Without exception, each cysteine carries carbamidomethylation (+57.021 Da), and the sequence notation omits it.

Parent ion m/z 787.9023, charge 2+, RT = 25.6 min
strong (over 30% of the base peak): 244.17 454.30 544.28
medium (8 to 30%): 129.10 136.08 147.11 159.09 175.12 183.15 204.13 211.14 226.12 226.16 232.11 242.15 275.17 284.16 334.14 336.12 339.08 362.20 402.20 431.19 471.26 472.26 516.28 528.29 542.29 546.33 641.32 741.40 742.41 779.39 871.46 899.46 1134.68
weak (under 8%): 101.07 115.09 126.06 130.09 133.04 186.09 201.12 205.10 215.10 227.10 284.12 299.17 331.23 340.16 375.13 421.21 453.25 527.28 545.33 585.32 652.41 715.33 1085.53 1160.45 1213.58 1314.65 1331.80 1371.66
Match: REAAGTELAWQSAGK (0.99)
Mods: none; Elemental formula: C67H107N21O23; Share of listed intensity explained: 23%; Bonds covered: 7 of 14; Source protein: Gelsolin-like protein 1 (LOC116300248, A0A6P8IA26); Protein positions: 31-45; Order taken from the database: R1-E7, L8-A9
Matched peaks:
147.11  y1
204.13  y2
275.17  y3
362.20  y4
715.33  b7
899.46  b9
1085.53  b10
1213.58  b11
1371.66  b13
129.10  y1-H2O
130.09  y1-NH3
472.26  y5-H2O
340.16  b3-NH3
779.39  prec-NH3(2+)
101.07  imm(Q)
159.09  imm(W)

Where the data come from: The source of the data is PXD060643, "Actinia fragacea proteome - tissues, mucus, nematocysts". Sample: Actinia fragacea. Conditions of this sample: extract: SDT buffer protein extract, trypsin digest. Protease for the digest: trypsin. The instrument was Q Exactive HF, and the fragmentation method was HCD.